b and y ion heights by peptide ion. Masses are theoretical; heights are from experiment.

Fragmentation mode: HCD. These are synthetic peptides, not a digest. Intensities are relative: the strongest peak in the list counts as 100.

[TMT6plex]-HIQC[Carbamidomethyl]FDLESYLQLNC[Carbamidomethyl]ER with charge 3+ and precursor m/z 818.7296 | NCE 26
-----
- m/z 175.119, rel 6, label y1
- m/z 304.162, rel 4, label y2
- m/z 304.690, rel 3, label b3++
- m/z 367.229, rel 5, label b1
- m/z 384.705, rel 13, label b4++
- m/z 410.193, rel 2, label y6++
- m/z 458.239, rel 3, label b5++
- m/z 464.192, rel 10, label y3
- m/z 466.735, rel 3, label y7++
- m/z 480.313, rel 13, label b2
- m/z 515.753, rel 100, label b6++
- m/z 548.266, rel 2, label y8++
- m/z 572.295, rel 26, label b7++
- m/z 578.235, rel 36, label y4
- m/z 591.782, rel 2, label y9++
- m/z 608.372, rel 16, label b3
- m/z 636.816, rel 41, label b8++
- m/z 680.332, rel 33, label b9++
- m/z 691.319, rel 41, label y5
- m/z 761.864, rel 6, label b10++
- m/z 768.402, rel 6, label b4
- m/z 882.435, rel 9, label b12++
- m/z 915.471, rel 8, label b5
- m/z 932.462, rel 41, label y7
- m/z 938.977, rel 4, label b13++
- m/z 1030.498, rel 19, label b6
- m/z 1095.525, rel 17, label y8
- m/z 1143.582, rel 7, label b7
- m/z 1182.557, rel 29, label y9
- m/z 1272.624, rel 9, label b8
- m/z 1311.600, rel 12, label y10
- m/z 1359.656, rel 4, label b9
- m/z 1424.684, rel 3, label y11
- m/z 1522.720, rel 4, label b10
- m/z 1539.711, rel 3, label y12
- m/z 1635.804, rel 2, label b11
-----

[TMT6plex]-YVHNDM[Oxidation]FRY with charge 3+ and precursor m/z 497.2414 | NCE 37
-----
- m/z 182.081, rel 5, label y1
- m/z 315.184, rel 17, label b3++
- m/z 338.182, rel 3, label y2
- m/z 372.206, rel 12, label b4++
- m/z 393.234, rel 61, label b1
- m/z 429.719, rel 14, label b5++
- m/z 485.251, rel 10, label y3
- m/z 492.302, rel 100, label b2
- m/z 503.237, rel 2, label b6++
- m/z 629.361, rel 11, label b3
- m/z 632.286, rel 4, label y4
- m/z 747.313, rel 4, label y5
- m/z 861.356, rel 6, label y6
-----

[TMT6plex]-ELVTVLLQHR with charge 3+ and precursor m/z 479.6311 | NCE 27
-----
- m/z 156.593, rel 2, label y2++
- m/z 175.119, rel 12, label y1
- m/z 220.622, rel 2, label y3++
- m/z 277.164, rel 17, label y4++
- m/z 312.178, rel 18, label y2
- m/z 333.706, rel 38, label y5++
- m/z 359.213, rel 4, label b1
- m/z 383.240, rel 13, label y6++
- m/z 433.764, rel 13, label y7++
- m/z 440.236, rel 59, label y3
- m/z 472.297, rel 27, label b2
- m/z 553.320, rel 100, label y4
- m/z 571.365, rel 44, label b3
- m/z 631.887, rel 2, label b9++
- m/z 666.405, rel 86, label y5
- m/z 672.413, rel 76, label b4
- m/z 765.473, rel 22, label y6
- m/z 771.481, rel 69, label b5
- m/z 866.521, rel 14, label y7
- m/z 884.565, rel 26, label b6
- m/z 997.649, rel 3, label b7
- m/z 1125.708, rel 2, label b8
-----